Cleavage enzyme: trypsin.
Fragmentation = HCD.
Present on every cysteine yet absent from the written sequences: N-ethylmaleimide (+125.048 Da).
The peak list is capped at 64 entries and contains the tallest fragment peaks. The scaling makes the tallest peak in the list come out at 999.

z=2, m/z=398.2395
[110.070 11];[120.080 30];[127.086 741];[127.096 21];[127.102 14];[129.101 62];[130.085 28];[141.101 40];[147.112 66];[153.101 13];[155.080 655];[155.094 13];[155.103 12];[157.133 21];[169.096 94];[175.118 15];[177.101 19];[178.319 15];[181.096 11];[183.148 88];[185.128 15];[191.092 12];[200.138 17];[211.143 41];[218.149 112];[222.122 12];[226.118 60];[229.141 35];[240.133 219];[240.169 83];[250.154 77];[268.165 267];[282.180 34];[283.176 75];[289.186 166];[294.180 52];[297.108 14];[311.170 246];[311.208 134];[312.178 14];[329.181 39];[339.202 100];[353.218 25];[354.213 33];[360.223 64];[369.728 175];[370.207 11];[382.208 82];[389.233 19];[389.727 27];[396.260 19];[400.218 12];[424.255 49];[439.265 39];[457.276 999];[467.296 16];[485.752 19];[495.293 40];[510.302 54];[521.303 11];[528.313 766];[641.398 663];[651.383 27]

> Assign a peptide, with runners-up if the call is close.
1. GPLAPAAAK | confident

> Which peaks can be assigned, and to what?
127.086 [a2]; 129.101 [y1-H2O]; 130.085 [y1-NH3]; 141.101 [int. AP-CO]; 147.112 [y1]; 155.080 [b2]; 157.133 [int. LA-CO]; 169.096 [int. AP]; 183.148 [int. PL-CO]; 185.128 [int. LA]; 200.138 [y2-H2O]; 211.143 [int. PL]; 218.149 [y2]; 229.141 [y5++]; 240.133 [int. APA]; 240.169 [a3]; 250.154 [b3-H2O]; 268.165 [b3]; 282.180 [int. PLA]; 289.186 [y3]; 311.170 [int. APAA]; 311.208 [a4]; 339.202 [b4]; 353.218 [int. LAPA]; 360.223 [y4]; 369.728 [y8++]; 389.233 [prec-H2O++]; 389.727 [prec-NH3++]; 457.276 [y5]; 521.303 [int. PLAPAA]; 528.313 [y6]; 641.398 [y7]

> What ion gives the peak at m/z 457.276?
Ion: y5. m/z: 457.276. Corresponds to the last 5 residues (PAAAK), charge 1+.

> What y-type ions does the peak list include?
y1, y2, y3, y4, y5, y6, y7 and y8.

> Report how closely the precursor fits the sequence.
Calculated m/z: 398.2398; error: -0.7 ppm.

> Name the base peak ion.
The signal at m/z 457.276 is annotated y5: the last 5 residues (PAAAK), charge 1+.